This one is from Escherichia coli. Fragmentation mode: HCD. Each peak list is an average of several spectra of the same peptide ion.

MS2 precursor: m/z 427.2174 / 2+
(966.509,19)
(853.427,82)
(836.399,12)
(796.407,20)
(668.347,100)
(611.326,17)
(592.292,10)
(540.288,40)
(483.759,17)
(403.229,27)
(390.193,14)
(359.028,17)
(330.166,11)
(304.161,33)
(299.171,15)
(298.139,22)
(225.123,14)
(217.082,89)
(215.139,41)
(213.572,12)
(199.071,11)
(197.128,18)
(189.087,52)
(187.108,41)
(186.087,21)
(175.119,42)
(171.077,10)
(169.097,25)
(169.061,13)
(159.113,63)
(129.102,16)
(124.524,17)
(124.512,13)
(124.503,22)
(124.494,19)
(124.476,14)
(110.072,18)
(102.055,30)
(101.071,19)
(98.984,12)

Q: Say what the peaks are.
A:
imm. Q	101.071
imm. E	102.055
imm. H	110.072
b_2-NH3	169.061
y_1	175.119
b_2	186.087
y_2	304.161
y_7-NH3^2	390.193
y_3	403.229
y_4	540.288
y_5	611.326
y_6	668.347
y_7	796.407
p	853.427

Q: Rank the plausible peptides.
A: {"GQGAHVER": "almost certain, 99%"}